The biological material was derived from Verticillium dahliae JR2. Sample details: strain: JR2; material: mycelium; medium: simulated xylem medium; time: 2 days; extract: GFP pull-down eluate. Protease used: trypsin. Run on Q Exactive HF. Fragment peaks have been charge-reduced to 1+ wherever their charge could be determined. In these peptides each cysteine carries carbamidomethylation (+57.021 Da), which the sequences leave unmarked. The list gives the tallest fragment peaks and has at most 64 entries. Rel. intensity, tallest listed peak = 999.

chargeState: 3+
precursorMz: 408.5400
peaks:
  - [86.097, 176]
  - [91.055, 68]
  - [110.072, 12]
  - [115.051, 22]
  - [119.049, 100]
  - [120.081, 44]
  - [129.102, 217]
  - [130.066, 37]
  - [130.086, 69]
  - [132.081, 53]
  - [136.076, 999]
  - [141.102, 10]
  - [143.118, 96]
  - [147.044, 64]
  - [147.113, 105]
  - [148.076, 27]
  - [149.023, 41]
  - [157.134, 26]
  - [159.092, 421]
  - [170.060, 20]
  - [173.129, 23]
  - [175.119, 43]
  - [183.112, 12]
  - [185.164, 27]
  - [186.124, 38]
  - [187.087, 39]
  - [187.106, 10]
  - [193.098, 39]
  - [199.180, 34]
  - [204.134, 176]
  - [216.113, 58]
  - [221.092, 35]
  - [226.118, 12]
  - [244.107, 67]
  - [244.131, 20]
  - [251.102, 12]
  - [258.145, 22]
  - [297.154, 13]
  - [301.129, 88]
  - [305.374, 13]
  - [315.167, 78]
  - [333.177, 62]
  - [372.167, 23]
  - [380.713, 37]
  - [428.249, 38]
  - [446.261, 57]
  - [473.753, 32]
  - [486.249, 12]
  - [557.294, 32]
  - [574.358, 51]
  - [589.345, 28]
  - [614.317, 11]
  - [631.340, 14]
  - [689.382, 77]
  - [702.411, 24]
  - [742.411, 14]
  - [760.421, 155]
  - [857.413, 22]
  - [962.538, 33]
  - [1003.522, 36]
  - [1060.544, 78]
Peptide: YGGWADKIEGK (secure, 99%)
Modified residues: none
Formula: C56H82N14O17
Monoisotopic mass: 1222.5982 Da
Error: -0.1 ppm
Share of listed intensity explained: 76%
Bonds covered: 10 of 10
Source protein: Aldehyde dehydrogenase (BJF96_g7982, A0A2J8BVM0)
Residues: 128-138
Observed mass: 1222.598 Da
Specificity: one end was not made by the enzyme
Residues the ladder does not order: none
Fragment ions:
immonium L/I	86.097
internal GG	115.051
y(1)-H2O	129.102
y(1)-NH3	130.086
immonium Y	136.076
y(1)	147.113
immonium W	159.092
y(2)-H2O	186.124
y(2)-NH3	187.106
a(2)	193.098
y(2)	204.134
internal GW-CO	216.113
b(2)	221.092
internal GW	244.107
internal DK	244.131
internal GGW	301.129
y(3)-H2O	315.167
y(3)	333.177
internal GGWA	372.167
y(7)++	380.713
y(4)-H2O	428.249
y(4)	446.261
y(8)++	473.753
y(5)	574.358
y(6)	689.382
y(7)-H2O	742.411
y(7)	760.421
y(9)	1003.522
y(10)	1060.544